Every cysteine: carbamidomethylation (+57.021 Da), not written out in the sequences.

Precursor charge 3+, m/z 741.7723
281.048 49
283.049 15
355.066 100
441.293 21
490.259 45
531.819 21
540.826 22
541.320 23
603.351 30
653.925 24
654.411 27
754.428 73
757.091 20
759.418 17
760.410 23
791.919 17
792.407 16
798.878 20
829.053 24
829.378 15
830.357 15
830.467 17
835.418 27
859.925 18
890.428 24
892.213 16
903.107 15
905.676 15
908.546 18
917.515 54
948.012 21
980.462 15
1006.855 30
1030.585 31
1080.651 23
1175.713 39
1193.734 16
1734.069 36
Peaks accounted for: 490.259 (y4+) | 603.351 (y5+) | 830.467 (y7+) | 917.515 (y8+) | 1030.585 (y9+) | 908.546 (b9+) | 1080.651 (b11+) | 540.826 (b11++) | 1193.734 (b12+) | 1734.069 (b17+) | 531.819 (b11-H2O++) | 1175.713 (b12-H2O+)
First choice: KINIPISAAATLLSNILNQTK
Estimated probability: 0.90
Modifications: none; Chemical formula: C99H175N27O30; Precursor mass error: -2.1 ppm; Bonds covered: 7 of 20; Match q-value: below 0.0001; From protein: Proteasome subunit beta (psmB, A0A1N5UWX1); Protein positions: 79-99; Species: Cuniculiplasma divulgatum; Residues whose order the peaks leave open: K1-A9, A10-T11, N15-I16, N18-K21

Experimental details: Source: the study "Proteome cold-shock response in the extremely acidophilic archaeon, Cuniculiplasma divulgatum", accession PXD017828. The sample was taken from Cuniculiplasma divulgatum. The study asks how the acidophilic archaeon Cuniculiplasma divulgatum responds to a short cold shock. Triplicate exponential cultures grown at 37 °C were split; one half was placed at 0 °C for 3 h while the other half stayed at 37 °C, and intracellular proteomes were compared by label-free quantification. Sample conditions: strain: S5 (JCM 30642T); material: cells; medium: modified DSMZ medium 88. Protease for the digest: trypsin.